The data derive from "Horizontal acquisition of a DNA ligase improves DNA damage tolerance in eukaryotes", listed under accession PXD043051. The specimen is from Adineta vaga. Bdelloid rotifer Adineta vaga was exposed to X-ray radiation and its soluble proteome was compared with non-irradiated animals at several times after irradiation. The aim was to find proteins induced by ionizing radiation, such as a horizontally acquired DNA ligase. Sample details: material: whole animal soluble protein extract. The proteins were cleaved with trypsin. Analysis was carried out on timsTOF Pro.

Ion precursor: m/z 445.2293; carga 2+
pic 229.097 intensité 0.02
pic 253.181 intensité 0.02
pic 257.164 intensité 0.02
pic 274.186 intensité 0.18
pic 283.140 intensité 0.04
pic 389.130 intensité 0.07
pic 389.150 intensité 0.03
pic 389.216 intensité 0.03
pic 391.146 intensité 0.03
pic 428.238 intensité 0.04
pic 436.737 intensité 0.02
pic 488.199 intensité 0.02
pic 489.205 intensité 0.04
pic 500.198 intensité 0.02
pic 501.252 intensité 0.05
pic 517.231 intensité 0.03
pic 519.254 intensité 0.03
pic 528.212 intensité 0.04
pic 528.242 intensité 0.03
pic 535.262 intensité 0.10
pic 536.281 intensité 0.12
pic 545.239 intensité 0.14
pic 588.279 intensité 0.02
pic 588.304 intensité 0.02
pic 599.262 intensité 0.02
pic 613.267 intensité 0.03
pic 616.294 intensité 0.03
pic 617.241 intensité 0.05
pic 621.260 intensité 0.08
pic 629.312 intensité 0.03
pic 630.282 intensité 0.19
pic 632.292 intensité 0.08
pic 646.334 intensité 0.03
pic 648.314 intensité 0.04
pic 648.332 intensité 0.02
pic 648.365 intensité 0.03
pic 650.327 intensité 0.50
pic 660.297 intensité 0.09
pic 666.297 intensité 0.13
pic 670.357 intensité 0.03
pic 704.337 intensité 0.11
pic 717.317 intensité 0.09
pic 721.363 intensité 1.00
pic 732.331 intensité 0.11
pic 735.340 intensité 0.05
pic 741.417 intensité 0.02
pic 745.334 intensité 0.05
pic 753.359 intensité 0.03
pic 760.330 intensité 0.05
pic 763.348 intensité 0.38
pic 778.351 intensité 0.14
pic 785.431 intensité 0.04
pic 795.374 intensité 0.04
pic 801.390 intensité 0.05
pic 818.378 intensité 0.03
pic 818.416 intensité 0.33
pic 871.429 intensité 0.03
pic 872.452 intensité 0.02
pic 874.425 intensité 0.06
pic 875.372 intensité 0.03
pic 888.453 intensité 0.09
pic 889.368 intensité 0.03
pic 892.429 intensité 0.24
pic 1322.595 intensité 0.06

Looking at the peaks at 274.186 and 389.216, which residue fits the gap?
Gap 115.030: aspartate (D), residue mass 115.027.

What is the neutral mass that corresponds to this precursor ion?
Take the m/z, subtract 1.00728, multiply what remains by 2, and you get 888.444 Da.

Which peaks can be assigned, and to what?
{"274.19": "y2", "389.22": "y3", "536.28": "y4", "650.33": "y5", "721.36": "y6", "818.42": "y7", "501.25": "b5", "257.16": "y2-17", "519.25": "y4-17", "704.34": "y6-17", "801.39": "y7-17", "283.14": "internal-PAN", "545.24": "internal-PANFD"}

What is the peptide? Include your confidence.
APANFDVR, 99%